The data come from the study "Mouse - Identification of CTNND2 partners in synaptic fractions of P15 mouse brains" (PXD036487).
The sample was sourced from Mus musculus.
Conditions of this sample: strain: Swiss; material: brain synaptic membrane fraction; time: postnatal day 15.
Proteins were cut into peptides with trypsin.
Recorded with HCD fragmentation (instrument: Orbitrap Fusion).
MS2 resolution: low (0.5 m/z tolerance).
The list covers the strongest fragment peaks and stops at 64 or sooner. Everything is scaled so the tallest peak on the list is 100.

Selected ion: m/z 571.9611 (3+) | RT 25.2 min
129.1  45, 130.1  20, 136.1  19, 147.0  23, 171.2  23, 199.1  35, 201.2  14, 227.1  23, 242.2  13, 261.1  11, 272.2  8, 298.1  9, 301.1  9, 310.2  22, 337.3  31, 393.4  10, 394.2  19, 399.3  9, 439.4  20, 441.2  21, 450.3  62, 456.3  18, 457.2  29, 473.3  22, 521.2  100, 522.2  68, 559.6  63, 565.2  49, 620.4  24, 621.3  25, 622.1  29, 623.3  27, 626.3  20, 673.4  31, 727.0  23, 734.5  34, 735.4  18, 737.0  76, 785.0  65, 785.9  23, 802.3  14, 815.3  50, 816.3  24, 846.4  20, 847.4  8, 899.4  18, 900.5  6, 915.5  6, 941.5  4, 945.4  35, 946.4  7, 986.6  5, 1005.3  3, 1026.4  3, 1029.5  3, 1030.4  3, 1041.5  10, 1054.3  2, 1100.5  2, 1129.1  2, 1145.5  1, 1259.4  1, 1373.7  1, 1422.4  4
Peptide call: GAGSRLSWPESEGKPR
Posterior probability: 90%
Competing matches: n/a
Mods: none
Formula: C73H116N24O24
Precursor error: +1.2 ppm
Matched intensity: 39%
Bonds covered: 7 of 15
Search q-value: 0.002
Species: Mus musculus
Measured neutral mass: 1712.861 Da
Ions assigned: 129.1: b2 | 272.2: y2 | 337.3: y6++ | 399.3: b8-H2O++ | 439.4: y4-H2O | 441.2: y8-H2O++ | 450.3: y8++ | 457.2: y4 | 521.2: b10++ | 565.2: b11++ | 620.4: b12-H2O++ | 673.4: y6 | 802.3: y7 | 815.3: b8 | 816.3: b8 isotope | 899.4: y8 | 900.5: y8 isotope | 1041.5: b10